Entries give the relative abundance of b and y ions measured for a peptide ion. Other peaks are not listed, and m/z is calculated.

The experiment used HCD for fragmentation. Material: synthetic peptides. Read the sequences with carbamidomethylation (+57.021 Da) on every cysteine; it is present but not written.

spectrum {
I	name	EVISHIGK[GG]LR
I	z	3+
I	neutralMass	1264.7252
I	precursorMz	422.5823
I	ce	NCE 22
m/z                   relative abundance %  annotation
-----------------------------------------------------------------
175.119               1                     y1
229.118               3                     b2
265.674               1                     y3 2+
288.203               2                     y2
294.185               1                     y4 2+
350.727               2                     y5 2+
419.256               16                    y6 2+
462.772               100                   y7 2+
519.314               83                    y8 2+
530.341               3                     y3
568.849               3                     y9 2+
587.362               12                    y4
700.446               7                     y5
}

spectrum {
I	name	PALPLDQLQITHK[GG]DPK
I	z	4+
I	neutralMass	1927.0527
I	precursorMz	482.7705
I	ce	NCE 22
m/z                   relative abundance %  annotation
-----------------------------------------------------------------
147.113               5                     y1
169.097               6                     b2
244.166               95                    y2
282.181               29                    b3
379.234               76                    b4
398.559               8                     y9 3+
441.246               7                     y10 3+
476.764               21                    y7 2+
479.588               10                    y11 3+
492.318               52                    b5
540.793               80                    y8 2+
562.305               29                    b14 3+
597.336               100                   y9 2+
601.330               7                     y4
607.345               32                    b6
661.365               45                    y10 2+
718.878               43                    y11 2+
735.404               41                    b7
}

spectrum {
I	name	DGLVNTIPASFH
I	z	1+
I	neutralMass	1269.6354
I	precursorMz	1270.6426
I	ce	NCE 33
m/z                   relative abundance %  annotation
-----------------------------------------------------------------
156.077               20                    y1
286.140               13                    b3
303.145               9                     y2
390.177               11                    y3
461.214               4                     y4
499.251               2                     b5
558.267               100                   y5
600.299               10                    b6
671.351               6                     y6
713.383               2                     b7
772.399               2                     y7
886.442               3                     y8
}

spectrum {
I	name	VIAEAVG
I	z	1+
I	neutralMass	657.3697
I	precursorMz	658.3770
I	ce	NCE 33
m/z                   relative abundance %  annotation
-----------------------------------------------------------------
175.108               10                    y2
213.160               42                    b2
246.145               7                     y3
284.197               45                    b3
375.187               5                     y4
413.239               45                    b4
446.225               6                     y5
484.277               100                   b5
583.345               21                    b6
}

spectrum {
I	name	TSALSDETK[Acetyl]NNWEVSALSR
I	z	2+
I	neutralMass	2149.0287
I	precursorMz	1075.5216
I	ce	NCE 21
m/z                   relative abundance %  annotation
-----------------------------------------------------------------
175.119               13                    y1
260.124               13                    b3
262.151               46                    y2
373.208               13                    b4
375.235               33                    y3
446.272               26                    y4
460.240               8                     b5
533.304               100                   y5
575.267               10                    b6
632.373               41                    y6
704.310               16                    b7
761.415               43                    y7
805.357               10                    b8
845.905               3                     y14 2+
889.421               21                    y15 2+
945.963               29                    y16 2+
947.495               29                    y8
975.463               20                    b9
981.482               26                    y17 2+
1061.537              29                    y9
1089.506              12                    b10
1175.580              58                    y10
1203.549              14                    b11
1345.686              29                    y11
1389.628              13                    b12
1446.734              29                    y12
1518.671              15                    b13
1575.776              12                    y13
1617.739              24                    b14
1690.803              11                    y14
1704.771              4                     b15
1775.808              4                     b16
1777.835              14                    y15
1888.892              7                     b17
1975.924              1                     b18
}

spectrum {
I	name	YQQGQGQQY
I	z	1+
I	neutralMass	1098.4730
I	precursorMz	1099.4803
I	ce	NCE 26
m/z                   relative abundance %  annotation
-----------------------------------------------------------------
292.129               26                    b2
310.140               19                    y2
420.188               32                    b3
438.198               8                     y3
477.209               16                    b4
495.220               13                    y4
605.268               73                    b5
623.278               22                    y5
662.289               34                    b6
680.300               66                    y6
790.348               100                   b7
808.358               100                   y7
918.406               73                    b8
936.417               8                     y8
}